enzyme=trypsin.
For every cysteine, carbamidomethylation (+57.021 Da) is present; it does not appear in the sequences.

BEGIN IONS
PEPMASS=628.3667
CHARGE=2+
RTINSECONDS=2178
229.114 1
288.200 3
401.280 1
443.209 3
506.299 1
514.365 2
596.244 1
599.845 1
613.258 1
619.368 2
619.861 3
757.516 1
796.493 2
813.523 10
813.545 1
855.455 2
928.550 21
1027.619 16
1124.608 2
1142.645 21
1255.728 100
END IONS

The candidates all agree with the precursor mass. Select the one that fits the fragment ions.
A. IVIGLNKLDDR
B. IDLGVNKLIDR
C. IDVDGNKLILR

C: IDVDGNKLILR. The number of matched b and y ions is 1 for A, 3 for B and 10 for C.

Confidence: 99%
Explained peaks:
* 229.11 = b2+
* 288.20 = y2+
* 401.28 = y3+
* 443.21 = b4+
* 514.37 = y4+
* 619.37 = p-H2O++
* 619.86 = p-NH3++
* 796.49 = y7-NH3+
* 813.52 = y7+
* 855.46 = b8+
* 928.55 = y8+
* 1027.62 = y9+
* 1142.65 = y10+
* 1255.73 = p+